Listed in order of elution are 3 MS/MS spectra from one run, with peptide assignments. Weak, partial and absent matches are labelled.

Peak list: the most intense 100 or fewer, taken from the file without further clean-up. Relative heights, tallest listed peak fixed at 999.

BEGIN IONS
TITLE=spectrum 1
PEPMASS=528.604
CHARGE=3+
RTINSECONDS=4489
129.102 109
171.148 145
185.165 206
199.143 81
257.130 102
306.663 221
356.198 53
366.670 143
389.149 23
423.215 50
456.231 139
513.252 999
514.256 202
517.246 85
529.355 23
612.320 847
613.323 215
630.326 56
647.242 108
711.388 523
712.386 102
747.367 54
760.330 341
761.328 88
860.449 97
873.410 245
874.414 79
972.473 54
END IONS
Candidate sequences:
1. DQKC[Carbamidomethyl]DLIVVGSHGR (probable, 90%)
Marked peaks: 171.148: int. VV-CO, 199.143: int. VV, 257.130: y5++, 306.663: y6++, 356.198: y7++, 389.149: int. C[Carbamidomethyl]DL, 456.231: y4+, 513.252: y5+, 514.256: y5+ isotope, 517.246: int. KC[Carbamidomethyl]DL, 612.320: y6+, 613.323: y6+ isotope, 647.242: b5+, 711.388: y7+, 712.386: y7+ isotope, 760.330: b6+, 761.328: b6+ isotope, 873.410: b7+, 874.414: b7+ isotope, 972.473: b8+

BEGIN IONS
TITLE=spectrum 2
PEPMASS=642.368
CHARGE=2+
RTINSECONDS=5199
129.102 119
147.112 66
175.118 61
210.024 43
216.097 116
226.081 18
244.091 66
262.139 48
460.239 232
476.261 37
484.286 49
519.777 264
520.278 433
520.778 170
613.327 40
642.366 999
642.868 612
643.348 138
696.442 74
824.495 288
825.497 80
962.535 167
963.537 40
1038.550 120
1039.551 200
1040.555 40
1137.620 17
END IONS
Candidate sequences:
1. RVLDIVQPTDK (secure, 99%)
Marked peaks: 129.102: y1-H2O+, 147.112: y1+, 262.139: y2+, 460.239: y4+, 484.286: b4+, 642.366: precursor++, 642.868: precursor++ isotope, 696.442: b6+, 824.495: b7+, 825.497: b7+ isotope, 1137.620: b10+

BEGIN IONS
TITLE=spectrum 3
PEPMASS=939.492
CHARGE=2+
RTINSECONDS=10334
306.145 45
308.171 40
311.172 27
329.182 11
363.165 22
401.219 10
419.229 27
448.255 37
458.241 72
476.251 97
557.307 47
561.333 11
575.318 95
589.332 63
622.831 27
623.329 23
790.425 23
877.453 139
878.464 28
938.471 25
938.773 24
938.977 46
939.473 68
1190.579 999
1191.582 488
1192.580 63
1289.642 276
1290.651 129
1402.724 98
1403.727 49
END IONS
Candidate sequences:
1. GISAFIVPTDSPGYQVAR (uncertain, 45%)
2. GISAFLVPTDSPGYQVAR (uncertain, 45%)
Marked peaks for the first candidate: 306.145: int. SAF, 311.172: b4-H2O+, 329.182: b4+, 419.229: int. ISAF, 448.255: a5+, 458.241: b5-H2O+, 476.251: b5+, 589.332: b6+, 790.425: y7+, 877.453: y8+, 878.464: y8+ isotope, 1190.579: y11+, 1191.582: y11+ isotope, 1192.580: y11+ 2nd isotope, 1289.642: y12+, 1290.651: y12+ isotope, 1402.724: y13+, 1403.727: y13+ isotope

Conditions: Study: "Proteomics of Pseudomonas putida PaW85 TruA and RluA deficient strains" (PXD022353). Source species: Pseudomonas putida KT2440. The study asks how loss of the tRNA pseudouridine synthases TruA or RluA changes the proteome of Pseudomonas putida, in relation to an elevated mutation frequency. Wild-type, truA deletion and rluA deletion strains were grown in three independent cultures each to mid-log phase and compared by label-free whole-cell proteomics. Experimental condition: strain: PaW85 (KT2440 isogenic); material: whole cells; genotype: truA deletion; medium: M9 glucose + casamino acids; time: mid-log phase. Cleavage enzyme: trypsin. Acquisition was done on LTQ Orbitrap XL.